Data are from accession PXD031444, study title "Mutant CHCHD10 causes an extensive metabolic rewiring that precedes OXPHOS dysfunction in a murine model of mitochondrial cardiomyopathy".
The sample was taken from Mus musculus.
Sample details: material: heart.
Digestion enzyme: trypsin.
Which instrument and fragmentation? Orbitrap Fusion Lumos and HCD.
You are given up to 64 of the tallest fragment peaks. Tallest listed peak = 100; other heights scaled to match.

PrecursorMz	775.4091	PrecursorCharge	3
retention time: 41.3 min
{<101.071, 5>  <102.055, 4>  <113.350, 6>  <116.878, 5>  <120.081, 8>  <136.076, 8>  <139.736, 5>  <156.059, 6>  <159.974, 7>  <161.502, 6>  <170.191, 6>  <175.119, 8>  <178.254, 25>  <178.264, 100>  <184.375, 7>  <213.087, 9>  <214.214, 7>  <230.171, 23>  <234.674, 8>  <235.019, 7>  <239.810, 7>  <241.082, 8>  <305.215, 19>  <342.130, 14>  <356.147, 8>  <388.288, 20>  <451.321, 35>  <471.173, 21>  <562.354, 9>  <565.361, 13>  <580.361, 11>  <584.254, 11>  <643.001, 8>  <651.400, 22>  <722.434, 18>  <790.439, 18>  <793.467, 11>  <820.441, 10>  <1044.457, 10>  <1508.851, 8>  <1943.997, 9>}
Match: DPEEIEK[TMTpro]EEQAAAEK[TMTpro] (99%)
PTMs: a TMTpro tag on K7 and a TMTpro tag on K15
Calculated monoisotopic mass: 2323.2040 Da
Cleavages seen: 9 of 14
Protein's organism: Mus musculus
Measured neutral mass: 2323.205 Da
Residues whose order the peaks leave open: D1-P2, E6-Q10
Ion assignments: y1 at 451.321, y2 at 580.361, y3 at 651.400, y4 at 722.434, y5 at 793.467, b2 at 213.087, b3 at 342.130, b4 at 471.173, b5 at 584.254, y2-H2O at 562.354, int PEE at 356.147, int EK[TMTpro]EE at 820.441, Q immonium at 101.071, E immonium at 102.055, intact tag at 305.215